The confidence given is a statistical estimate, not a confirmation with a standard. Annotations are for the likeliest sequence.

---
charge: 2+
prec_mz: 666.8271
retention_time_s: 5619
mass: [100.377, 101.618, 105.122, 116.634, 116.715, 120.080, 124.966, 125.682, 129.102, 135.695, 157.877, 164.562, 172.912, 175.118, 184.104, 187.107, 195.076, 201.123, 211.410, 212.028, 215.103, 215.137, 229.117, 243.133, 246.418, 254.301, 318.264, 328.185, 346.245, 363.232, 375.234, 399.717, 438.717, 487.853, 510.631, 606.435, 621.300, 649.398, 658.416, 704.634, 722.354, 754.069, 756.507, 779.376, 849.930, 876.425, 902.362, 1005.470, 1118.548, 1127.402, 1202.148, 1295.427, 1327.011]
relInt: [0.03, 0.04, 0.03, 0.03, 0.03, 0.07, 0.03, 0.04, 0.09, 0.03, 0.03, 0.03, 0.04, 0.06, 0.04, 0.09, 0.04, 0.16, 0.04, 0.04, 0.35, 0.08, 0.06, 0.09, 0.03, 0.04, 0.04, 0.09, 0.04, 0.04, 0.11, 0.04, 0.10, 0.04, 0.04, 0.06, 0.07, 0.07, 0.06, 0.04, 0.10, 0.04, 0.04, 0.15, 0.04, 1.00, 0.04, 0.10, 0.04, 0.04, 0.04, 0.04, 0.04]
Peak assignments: 175.118 is y1 | 187.107 is a2 | 201.123 is internal SI | 215.103 is b2 | 215.137 is internal LE-CO | 229.117 is internal DL | 243.133 is internal LE | 328.185 is b3 | 375.234 is y3 | 438.717 is y8 2+ | 621.300 is y5 | 722.354 is y6 | 779.376 is y7 | 876.425 is y8 | 1005.470 is y9 | 1118.548 is y10
Assignment: VDLEPGTMDSIR
Confidence in the match: 0.99
Also possible: none
PTMs: none
Share of listed intensity explained: 63%
Cleavages seen: 8 of 11
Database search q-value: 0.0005
Source protein: Tubulin beta-1 chain (TUBB1, Q9H4B7)
Location: 66-77
Protein's organism: Homo sapiens
Neutral mass: 1331.640 Da
Stretches of unproven order: V1-D2, M8-D9, S10-I11

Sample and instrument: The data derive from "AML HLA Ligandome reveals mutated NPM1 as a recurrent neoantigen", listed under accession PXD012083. The sample derives from Homo sapiens. Conditions of this sample: material: peripheral blood mononuclear cells; clinical group: acute myeloid leukemia; extract: HLA-bound peptides (immunoprecipitation). The experiment did not involve protease digestion of the sample. Fragmented using HCD.